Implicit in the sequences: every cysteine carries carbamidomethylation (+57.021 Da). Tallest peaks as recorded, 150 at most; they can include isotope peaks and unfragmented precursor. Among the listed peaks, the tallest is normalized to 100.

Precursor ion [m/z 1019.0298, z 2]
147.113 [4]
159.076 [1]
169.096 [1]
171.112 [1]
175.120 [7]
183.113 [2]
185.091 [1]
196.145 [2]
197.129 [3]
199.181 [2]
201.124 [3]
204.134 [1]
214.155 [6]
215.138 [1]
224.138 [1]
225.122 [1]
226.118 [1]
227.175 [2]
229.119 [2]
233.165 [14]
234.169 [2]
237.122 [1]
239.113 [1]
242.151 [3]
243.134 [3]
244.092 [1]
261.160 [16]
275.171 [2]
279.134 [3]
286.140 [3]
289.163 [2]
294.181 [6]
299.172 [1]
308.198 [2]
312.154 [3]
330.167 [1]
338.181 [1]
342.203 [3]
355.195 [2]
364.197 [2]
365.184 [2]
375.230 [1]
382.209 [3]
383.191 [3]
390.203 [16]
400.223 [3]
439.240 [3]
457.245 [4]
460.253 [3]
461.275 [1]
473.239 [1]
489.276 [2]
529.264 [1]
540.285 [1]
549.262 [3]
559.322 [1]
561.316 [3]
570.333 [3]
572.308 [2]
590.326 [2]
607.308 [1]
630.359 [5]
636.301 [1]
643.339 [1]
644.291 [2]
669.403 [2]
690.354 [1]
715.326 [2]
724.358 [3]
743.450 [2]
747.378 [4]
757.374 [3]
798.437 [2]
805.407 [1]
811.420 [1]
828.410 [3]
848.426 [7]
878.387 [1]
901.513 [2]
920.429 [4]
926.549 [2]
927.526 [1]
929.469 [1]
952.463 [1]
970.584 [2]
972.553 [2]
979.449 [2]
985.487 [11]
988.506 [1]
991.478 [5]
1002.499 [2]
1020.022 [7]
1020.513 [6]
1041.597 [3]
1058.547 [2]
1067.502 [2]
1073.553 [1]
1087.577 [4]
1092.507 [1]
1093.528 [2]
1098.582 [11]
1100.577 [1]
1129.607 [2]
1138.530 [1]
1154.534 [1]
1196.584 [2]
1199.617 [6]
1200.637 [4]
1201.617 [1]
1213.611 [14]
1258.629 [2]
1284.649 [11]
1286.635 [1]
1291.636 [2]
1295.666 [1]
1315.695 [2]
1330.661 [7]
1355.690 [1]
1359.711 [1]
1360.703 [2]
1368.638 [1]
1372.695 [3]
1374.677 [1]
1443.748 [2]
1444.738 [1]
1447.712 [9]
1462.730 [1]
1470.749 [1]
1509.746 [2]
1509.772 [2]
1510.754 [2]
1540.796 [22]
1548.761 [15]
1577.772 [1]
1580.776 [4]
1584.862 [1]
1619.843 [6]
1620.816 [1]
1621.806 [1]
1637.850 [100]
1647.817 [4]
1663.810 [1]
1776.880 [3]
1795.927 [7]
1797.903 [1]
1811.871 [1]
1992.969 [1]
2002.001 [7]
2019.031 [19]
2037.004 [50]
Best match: QIGTPPLMTLHTGEWSIR, probability 0.99
Modifications: none
Precursor mass error: -3.1 ppm
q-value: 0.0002
Protein: Polyketide cyclase (SRIMR7_02440, A0ABY3YTB5)
Residues: 237-254
Observed mass: 2036.045 Da
Identified fragments: y1 at 175.120 | a2 at 214.155 | b2-H2O at 224.138 | b2-NH3 at 225.122 | b2 at 242.151 | b3 at 299.172 | int(PPL) at 308.198 | b4-H2O at 382.209 | b4-NH3 at 383.191 | b4 at 400.223 | int(PPLM) at 439.240 | int(PPLMT) at 540.285 | y4 at 561.316 | y5 at 690.354 | y6 at 747.378 | y7 at 848.426 | y8 at 985.487 | y9 at 1098.582 | y10 at 1199.617 | y11 at 1330.661 | y12 at 1443.748 | y13 at 1540.796 | y14-H2O at 1619.843 | y14-NH3 at 1620.816 | y14-NH3 M+1 at 1621.806 | y14 at 1637.850 | y16 at 1795.927

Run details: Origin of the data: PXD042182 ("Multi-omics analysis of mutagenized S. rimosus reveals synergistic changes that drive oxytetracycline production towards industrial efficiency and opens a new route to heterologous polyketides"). The sample material stems from Streptomyces rimosus subsp. rimosus. The sample: material: cells. The protease here was trypsin. Run on Q Exactive HF. Fragments with a clear isotope pattern were recalculated as singly charged ions.